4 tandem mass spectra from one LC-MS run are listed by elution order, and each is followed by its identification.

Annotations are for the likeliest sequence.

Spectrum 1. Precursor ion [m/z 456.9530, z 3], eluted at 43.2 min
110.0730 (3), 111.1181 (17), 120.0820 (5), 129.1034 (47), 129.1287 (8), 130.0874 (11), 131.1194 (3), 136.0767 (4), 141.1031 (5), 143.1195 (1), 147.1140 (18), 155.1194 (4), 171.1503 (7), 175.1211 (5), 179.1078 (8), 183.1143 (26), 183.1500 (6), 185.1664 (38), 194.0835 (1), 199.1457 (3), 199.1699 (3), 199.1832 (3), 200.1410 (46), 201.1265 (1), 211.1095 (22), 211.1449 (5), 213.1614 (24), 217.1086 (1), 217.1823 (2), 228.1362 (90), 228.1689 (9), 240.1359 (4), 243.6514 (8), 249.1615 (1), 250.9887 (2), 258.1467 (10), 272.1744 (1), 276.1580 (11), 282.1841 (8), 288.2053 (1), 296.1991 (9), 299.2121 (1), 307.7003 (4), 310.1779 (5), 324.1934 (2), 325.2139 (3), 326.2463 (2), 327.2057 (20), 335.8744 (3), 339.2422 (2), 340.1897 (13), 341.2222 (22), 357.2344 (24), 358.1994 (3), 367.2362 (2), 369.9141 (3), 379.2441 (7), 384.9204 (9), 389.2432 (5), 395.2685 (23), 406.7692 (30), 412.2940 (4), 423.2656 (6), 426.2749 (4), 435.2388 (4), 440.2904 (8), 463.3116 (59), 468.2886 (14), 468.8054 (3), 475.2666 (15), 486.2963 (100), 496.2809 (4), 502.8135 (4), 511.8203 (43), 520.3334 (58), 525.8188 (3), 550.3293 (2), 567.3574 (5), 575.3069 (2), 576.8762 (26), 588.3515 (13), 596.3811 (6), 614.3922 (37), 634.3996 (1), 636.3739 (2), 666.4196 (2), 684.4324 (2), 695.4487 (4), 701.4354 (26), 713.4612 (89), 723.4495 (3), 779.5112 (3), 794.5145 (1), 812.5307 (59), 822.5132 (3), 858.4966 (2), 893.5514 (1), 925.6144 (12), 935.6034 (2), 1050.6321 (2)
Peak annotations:
y1	147.1140
y2	276.1580
y3	389.2432
y4	486.2963
y4^2	243.6514
y5	614.3922
y5^2	307.7003
y6	713.4612
y6^2	357.2344
y7	812.5307
y7^2	406.7692
y8	925.6144
y8^2	463.3116
y9^2	520.3334
y10^2	576.8762
y10^3	384.9204
y1-H2O	129.1034
y1-NH3	130.0874
y2-H2O	258.1467
y4-H2O	468.2886
y5-H2O	596.3811
y6-H2O	695.4487
y7-H2O	794.5145
y9-NH3^2	511.8203
internal-VV-CO	171.1503
internal-PL-CO	183.1500
internal-LV-CO	185.1664
internal-VV	199.1457
internal-LN-CO	200.1410
internal-PL	211.1449
internal-LV	213.1614
internal-LN	228.1362
internal-NLV	327.2057
internal-KPL	339.2422
internal-PLE	340.1897
internal-LNL	341.2222
internal-NLVV	426.2749
internal-LNLV	440.2904
Interpretation: SKLNLVVKPLEK picked at isotope +1, probability 85%

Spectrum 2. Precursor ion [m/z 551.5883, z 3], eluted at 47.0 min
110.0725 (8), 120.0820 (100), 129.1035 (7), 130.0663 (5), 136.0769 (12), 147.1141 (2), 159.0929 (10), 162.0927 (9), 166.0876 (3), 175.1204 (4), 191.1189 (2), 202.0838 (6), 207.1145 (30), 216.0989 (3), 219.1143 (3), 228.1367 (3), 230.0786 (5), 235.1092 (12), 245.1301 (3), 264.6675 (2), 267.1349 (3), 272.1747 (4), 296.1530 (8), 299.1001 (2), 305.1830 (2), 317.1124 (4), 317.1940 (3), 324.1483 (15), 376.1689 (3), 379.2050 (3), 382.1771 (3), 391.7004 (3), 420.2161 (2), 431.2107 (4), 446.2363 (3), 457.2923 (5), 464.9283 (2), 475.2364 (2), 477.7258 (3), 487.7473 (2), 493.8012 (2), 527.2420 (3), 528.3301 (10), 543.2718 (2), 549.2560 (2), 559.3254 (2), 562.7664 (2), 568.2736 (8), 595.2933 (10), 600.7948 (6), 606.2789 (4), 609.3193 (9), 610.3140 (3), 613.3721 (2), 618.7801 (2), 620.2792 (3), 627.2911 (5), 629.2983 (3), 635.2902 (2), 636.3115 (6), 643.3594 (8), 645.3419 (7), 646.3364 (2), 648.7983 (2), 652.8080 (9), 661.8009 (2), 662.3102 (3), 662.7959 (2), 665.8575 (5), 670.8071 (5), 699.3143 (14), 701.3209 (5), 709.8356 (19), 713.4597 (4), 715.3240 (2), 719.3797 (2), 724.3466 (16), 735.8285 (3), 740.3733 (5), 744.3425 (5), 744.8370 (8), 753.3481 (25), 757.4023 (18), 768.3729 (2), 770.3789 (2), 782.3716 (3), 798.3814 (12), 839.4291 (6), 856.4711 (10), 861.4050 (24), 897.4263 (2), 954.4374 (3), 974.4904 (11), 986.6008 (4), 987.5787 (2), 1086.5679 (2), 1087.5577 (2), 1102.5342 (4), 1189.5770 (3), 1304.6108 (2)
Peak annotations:
y1	166.0876
y2	267.1349
y4	609.3193
y5	724.3466
y6	861.4050
y6^2	431.2107
y7	974.4904
y7^2	487.7473
y9	1189.5770
y9^2	595.2933
y10	1304.6108
y10^2	652.8080
y11^2	709.8356
y12^2	753.3481
b2	235.1092
b12^2	744.3425
y4-H2O^2	296.1530
y8-NH3^2	543.2718
y11-NH3^2	701.3209
y12-NH3^2	744.8370
b12-NH3^2	735.8285
a2	207.1145
internal-SN	202.0838
internal-SQ	216.0989
internal-ND	230.0786
internal-SND-H2O	299.1001
internal-SND	317.1124
immonium H	110.0725
immonium F	120.0820
immonium W	159.0929
Interpretation: FSNDSQLHDRWTF, probability 99%

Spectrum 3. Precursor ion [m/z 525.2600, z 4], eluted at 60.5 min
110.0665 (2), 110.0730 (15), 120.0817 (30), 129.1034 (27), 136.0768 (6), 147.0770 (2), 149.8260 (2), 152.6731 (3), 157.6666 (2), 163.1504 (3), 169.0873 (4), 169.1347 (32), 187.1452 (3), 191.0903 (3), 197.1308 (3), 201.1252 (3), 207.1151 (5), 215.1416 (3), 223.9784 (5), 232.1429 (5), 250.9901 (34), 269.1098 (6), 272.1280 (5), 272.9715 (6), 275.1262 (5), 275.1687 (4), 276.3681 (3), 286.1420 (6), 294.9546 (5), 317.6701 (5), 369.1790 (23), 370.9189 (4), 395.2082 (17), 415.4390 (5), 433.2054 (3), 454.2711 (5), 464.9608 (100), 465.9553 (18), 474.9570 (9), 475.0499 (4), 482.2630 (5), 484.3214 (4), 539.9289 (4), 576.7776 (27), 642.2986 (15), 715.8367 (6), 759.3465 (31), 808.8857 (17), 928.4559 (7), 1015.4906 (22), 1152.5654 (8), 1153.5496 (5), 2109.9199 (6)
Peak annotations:
y2	232.1429
y3	395.2082
y7	928.4559
y8	1015.4906
y9	1152.5654
y9^2	576.7776
y10^2	642.2986
y11^2	715.8367
y12^2	759.3465
y13^2	808.8857
b2	197.1308
b4	369.1790
b5	482.2630
y5-H2O^2	317.6701
a2	169.1347
a5	454.2711
internal-MH	269.1098
internal-VGD	272.1280
internal-GDI	286.1420
immonium H	110.0730
immonium F	120.0817
immonium Y	136.0768
Interpretation: PVGDIVSFMHSFEEKYGR, probability 99%

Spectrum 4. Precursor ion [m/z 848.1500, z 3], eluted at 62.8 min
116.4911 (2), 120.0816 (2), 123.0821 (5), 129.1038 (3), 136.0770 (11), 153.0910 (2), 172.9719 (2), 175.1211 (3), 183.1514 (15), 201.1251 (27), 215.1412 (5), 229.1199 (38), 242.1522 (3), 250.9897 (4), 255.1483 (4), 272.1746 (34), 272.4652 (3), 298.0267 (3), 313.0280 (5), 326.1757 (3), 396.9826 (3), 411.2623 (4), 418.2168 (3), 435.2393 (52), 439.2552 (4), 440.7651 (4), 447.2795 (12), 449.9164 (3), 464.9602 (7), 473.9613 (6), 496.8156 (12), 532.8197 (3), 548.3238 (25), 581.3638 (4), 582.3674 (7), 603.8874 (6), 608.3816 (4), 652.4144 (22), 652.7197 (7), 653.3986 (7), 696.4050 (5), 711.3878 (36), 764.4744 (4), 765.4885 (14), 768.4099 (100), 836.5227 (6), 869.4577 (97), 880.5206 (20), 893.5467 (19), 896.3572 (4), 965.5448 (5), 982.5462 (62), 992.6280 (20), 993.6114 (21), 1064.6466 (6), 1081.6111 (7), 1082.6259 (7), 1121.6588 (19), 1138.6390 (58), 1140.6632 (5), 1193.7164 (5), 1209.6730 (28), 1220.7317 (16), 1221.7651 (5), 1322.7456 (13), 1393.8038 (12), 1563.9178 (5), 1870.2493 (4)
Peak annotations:
y1	175.1211
y2	272.1746
y3	435.2393
y4	548.3238
y5	711.3878
y6	768.4099
y7	869.4577
y8	982.5462
y9	1081.6111
y10	1138.6390
y11	1209.6730
y12	1322.7456
y13	1393.8038
y15	1563.9178
y2-NH3	255.1483
y3-NH3	418.2168
a2	242.1522
internal-IS	201.1251
internal-LT	215.1412
internal-VE	229.1199
internal-VEP	326.1757
internal-PISL	411.2623
immonium Y	136.0770
Interpretation: (+42.01)-VQAVEPISLGLALAGVLTGYIYPR, probability 99%

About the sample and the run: In terms of species, the sample is from Homo sapiens. Precursors were fragmented using HCD.